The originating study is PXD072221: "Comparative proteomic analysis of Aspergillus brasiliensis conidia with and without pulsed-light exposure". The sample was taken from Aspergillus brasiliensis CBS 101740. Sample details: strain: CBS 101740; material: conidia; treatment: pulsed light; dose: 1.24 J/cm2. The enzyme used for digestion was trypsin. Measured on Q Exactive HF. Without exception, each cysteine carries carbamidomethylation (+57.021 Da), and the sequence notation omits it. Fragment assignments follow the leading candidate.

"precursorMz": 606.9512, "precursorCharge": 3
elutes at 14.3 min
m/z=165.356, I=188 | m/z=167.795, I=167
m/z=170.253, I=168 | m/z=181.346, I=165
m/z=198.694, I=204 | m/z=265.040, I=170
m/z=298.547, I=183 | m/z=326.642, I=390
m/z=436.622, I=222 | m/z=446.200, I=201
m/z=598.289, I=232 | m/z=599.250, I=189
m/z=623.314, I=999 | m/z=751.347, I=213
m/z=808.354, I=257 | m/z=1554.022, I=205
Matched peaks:
623.314	y(5)
326.642	b(5)²⁺
751.347	b(6) +V
808.354	b(7) +G
446.200	b(8)-H2O²⁺
Peptide matches:
- RHNEDVGTATDPSTYR - 0.90
Modified residues: none | Molecular formula: C74H115N25O29 | Calculated monoisotopic mass: 1817.8293 Da | Error: +1.4 ppm | Matched intensity: 50% | Bonds covered: 4 of 15 | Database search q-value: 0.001 | Protein: Lactoylglutathione lyase (ASPBRDRAFT_190969, A0A1L9V154) | Protein positions: 150-165 | Taxon: Aspergillus brasiliensis | Precursor neutral mass: 1817.832 Da | Order not fixed by the main ion series: R1-D5, T8-D11, P12-R16